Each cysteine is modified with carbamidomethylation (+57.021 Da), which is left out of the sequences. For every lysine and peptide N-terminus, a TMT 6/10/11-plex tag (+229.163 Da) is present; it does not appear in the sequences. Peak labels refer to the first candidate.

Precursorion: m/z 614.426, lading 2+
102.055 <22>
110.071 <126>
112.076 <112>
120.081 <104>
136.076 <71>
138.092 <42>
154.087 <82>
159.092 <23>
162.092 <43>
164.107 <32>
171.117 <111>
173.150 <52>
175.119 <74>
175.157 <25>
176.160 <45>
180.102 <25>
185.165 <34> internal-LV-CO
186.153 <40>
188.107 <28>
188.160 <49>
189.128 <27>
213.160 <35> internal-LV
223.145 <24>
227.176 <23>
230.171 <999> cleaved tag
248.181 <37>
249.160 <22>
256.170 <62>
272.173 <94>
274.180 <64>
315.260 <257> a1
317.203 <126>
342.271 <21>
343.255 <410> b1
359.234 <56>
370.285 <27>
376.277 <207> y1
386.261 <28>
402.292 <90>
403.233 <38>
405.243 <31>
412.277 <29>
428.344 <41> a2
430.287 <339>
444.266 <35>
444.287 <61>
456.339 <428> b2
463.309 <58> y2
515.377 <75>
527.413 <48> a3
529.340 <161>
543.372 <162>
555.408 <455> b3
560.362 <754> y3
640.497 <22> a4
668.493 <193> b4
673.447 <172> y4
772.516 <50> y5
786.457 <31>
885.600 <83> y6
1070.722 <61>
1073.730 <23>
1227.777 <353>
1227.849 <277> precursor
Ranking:
* ILVIPSK, firm
Modifications: only the fixed ones
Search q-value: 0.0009
Protein: Inner nuclear membrane protein Man1 (LEMD3, Q9Y2U8)
Protein positions: 757-763
Species: Homo sapiens
Order not shown by the fragments: none

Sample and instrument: The material is from Homo sapiens. Experimental condition: strain: iPSC line with NKX2-1 GFP and SFTPC tdTomato reporters; material: iPSC-derived alveolar epithelial type 2 cells; genotype: doxycycline-inducible KRAS G12D in AAVS1; extract: whole proteome; tmt mix: doxycycline vs vehicle. The peptides result from digestion with trypsin. Acquisition instrument: Q Exactive HF-X. These are deconvoluted peaks, so an ion of higher charge, the precursor included, can appear at its 1+ m/z.